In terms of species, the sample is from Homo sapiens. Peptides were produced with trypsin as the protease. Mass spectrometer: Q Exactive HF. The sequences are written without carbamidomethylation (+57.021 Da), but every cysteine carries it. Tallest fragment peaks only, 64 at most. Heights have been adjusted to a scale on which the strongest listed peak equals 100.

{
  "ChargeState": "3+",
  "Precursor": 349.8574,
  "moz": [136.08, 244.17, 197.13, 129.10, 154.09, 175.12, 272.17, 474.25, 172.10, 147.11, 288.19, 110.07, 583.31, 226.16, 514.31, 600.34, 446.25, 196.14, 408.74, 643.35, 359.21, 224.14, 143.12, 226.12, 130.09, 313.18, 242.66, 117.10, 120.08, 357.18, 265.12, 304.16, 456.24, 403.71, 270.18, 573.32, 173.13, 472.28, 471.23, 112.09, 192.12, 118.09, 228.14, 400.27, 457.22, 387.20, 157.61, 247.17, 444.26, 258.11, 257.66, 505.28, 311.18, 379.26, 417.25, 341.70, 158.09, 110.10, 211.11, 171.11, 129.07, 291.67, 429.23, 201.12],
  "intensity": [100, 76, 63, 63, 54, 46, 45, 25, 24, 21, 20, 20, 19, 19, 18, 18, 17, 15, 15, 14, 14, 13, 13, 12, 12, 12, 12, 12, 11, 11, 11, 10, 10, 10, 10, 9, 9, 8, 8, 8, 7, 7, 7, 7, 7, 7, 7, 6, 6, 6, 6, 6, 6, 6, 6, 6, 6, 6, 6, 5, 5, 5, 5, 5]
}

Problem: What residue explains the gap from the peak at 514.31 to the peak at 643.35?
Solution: A residue mass of 129.04, that of glutamate (E), matches the observed gap of 129.04.

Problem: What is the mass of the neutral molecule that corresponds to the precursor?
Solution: Mass (neutral) 1046.550 Da, computed as (m/z − 1.00728) × 3.

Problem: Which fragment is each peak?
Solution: {"immonium R-NH3": 112.09, "immonium Y": 136.08, "y1-NH3": 158.09, "y1": 175.12, "y3-NH3++": 192.12, "b2-H2O": 224.14, "y4++": 257.66, "y2": 272.17, "y5-H2O++": 313.18, "b3-H2O": 387.20, "y3": 400.27, "y6++": 403.71, "y4": 514.31, "y5": 643.35}

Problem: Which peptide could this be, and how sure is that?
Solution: QLYENKPR (near certain, 99%)

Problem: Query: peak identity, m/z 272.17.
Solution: That's y2 at m/z 272.17, in other words the last 2 residues (PR), charge 1+.

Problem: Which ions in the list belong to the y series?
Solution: y1, y2, y3, y4, y5 and y6.